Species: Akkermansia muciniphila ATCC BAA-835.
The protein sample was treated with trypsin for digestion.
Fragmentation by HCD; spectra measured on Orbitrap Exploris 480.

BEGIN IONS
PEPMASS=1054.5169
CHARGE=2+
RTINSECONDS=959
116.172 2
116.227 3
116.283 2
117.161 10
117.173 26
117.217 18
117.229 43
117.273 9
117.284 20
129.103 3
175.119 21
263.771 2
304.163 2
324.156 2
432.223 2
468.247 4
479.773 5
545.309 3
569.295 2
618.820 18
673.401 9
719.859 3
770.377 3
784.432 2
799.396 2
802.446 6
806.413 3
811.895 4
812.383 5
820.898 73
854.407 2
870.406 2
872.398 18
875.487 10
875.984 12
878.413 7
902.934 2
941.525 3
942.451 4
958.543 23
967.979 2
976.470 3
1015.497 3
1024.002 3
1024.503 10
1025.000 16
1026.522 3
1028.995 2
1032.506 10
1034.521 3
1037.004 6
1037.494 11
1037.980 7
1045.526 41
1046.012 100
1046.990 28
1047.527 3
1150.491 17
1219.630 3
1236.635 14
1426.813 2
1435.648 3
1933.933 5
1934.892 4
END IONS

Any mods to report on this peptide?
Yes, the peptide has cyclisation to pyroglutamate on the N-terminus.

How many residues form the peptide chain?
17 amino acid residues.

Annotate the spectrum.
| m/z | ion |
|---|---|
| 175.12 | y1 |
| 304.16 | y2 |
| 432.22 | y3 |
| 545.31 | y4 |
| 673.40 | y5 |
| 802.45 | y6 |
| 958.54 | y7 |
| 1236.64 | y9 |
| 618.82 | y9++ |
| 719.86 | y11++ |
| 770.38 | y12++ |
| 820.90 | y13++ |
| 878.41 | y14++ |
| 942.45 | y15++ |
| 468.25 | b4 |
| 569.30 | b5 |
| 872.40 | b8 |
| 1150.49 | b10 |
| 1435.65 | b12 |
| 902.93 | b15++ |
| 1933.93 | b16 |
| 784.43 | y6-H2O |
| 941.53 | y7-NH3 |
| 811.90 | y13-H2O++ |
| 812.38 | y13-NH3++ |
| 1045.53 | prec-H2O++ |
| 1046.01 | prec-NH3++ |

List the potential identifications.
[-17.0265]-QIKDTTSDYDREKLQER [0.99]

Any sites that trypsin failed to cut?
Number missed: 3, directly after K3, R11 and K13.

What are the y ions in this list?
y1, y2, y3, y4, y5, y6, y7, y9, y11, y12, y13, y14 and y15.

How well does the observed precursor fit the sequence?
Error +0.5 ppm vs. calculated m/z 1054.5164.